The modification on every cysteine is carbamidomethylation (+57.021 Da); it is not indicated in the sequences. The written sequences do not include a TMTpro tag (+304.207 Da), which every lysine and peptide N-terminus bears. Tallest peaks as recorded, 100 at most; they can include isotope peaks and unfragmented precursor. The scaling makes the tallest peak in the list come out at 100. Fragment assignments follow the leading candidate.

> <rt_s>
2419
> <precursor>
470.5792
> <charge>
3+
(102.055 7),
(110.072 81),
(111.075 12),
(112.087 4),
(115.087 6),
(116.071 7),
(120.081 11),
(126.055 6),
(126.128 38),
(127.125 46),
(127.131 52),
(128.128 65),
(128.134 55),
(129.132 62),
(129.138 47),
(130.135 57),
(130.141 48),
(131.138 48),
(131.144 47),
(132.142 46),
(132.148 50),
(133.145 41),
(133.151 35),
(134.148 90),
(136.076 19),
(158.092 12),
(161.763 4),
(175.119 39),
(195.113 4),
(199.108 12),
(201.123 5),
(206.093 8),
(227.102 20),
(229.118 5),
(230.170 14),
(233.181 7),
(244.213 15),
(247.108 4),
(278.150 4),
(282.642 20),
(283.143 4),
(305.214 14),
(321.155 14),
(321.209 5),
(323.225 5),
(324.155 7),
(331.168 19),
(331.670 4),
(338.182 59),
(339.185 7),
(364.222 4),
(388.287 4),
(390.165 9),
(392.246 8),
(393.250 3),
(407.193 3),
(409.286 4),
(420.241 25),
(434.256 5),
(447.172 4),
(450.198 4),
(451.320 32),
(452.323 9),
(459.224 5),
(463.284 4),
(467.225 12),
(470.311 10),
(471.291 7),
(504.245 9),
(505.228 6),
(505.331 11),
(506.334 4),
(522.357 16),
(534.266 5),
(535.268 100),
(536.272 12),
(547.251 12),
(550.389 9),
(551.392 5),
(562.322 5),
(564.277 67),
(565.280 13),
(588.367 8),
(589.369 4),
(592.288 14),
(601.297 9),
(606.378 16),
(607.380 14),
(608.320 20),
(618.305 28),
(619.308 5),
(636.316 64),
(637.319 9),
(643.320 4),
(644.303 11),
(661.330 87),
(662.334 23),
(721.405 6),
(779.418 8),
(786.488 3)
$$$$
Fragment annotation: immonium E (102.055); immonium R-NH3 (112.087); reporter (126.128); reporter (127.125); reporter (127.131); reporter (128.128); reporter (128.134); reporter (129.132); reporter (129.138); reporter (130.135); reporter (130.141); reporter (131.138); reporter (131.144); reporter (132.142); reporter (132.148); reporter (133.145); reporter (133.151); reporter (134.148); immonium Y (136.076); y1-NH3 (158.092); y1 (175.119); int. PP (195.113); int. PE-CO (199.108); int. PE (227.102); y4 2+ (282.642); y4 2+ 13C (283.143); cleaved tag (305.214); y2-NH3 (321.155); int. PPE (324.155); y5 2+ (331.168); y5 2+ 13C (331.670); y2 (338.182); y2 13C (339.185); int. PEY (390.165); a1 (392.246); a1 13C (393.250); b1 (420.241); y3-NH3 (450.198); y3 (467.225); b2 (535.268); b2 13C (536.272); y4-NH3 (547.251); y4 (564.277); y4 13C (565.280); a3 (608.320); b3-H2O (618.305); b3-H2O 13C (619.308); b3 (636.316); b3 13C (637.319); y5-H2O (643.320); y5-NH3 (644.303); y5 (661.330); y5 13C (662.334)
Best match: DDTIPPEYR, 99%
Modifications: only the fixed ones | Monoisotopic mass: 1408.7159 Da | Error: -0.1 ppm | Explained intensity: 78% | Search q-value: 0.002 | Taxon: Homo sapiens | Neutral mass: 1408.716 Da | Order not shown by the fragments: none

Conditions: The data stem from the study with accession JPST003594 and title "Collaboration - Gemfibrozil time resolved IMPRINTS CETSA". The sample comes from Homo sapiens. Recorded for this sample: strain: PC3; fraction: 18. The digest was prepared with trypsin. Mass spectrometer Q Exactive, fragmentation HCD.